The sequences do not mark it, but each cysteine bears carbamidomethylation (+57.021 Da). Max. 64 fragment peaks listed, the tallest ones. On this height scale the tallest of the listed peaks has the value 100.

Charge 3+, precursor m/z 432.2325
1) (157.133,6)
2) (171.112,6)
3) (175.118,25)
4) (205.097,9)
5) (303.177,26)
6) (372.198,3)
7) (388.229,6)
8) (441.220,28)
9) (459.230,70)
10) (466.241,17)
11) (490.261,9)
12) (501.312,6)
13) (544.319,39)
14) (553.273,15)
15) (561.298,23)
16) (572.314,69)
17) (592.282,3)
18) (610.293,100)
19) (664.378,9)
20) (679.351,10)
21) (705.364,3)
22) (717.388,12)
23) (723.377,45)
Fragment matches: {"175.118": "y1", "303.177": "y3", "466.241": "y4", "553.273": "y5", "610.293": "y6", "723.377": "y7", "372.198": "b3", "459.230": "b4", "572.314": "b5", "592.282": "y6-H2O", "705.364": "y7-H2O", "441.220": "b4-H2O", "544.319": "a5", "171.112": "internal-LG"}
Interpretation: RSQSILGSYGAR
Chance of being right: 98%
Elemental formula: C54H91N19O18; Monoisotopic mass: 1293.6789 Da; Precursor mass error: -2.5 ppm; Neutral mass: 1293.676 Da; Order not shown by the fragments: R1-Q3, G10-A11

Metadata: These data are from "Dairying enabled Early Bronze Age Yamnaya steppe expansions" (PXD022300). Ancient dental calculus from individuals of the western Eurasian steppe, from the Eneolithic to the Late Bronze Age, was analysed by shotgun palaeoproteomics. The aim was to detect dietary milk proteins and their animal source, and to test whether dairying began at the start of the Early Bronze Age. Each run is one individual's calculus extract. Experimental condition: organism: Homo sapiens; material: dental calculus (ancient). Proteins were subjected to digestion with trypsin. The instrument was Q Exactive HF.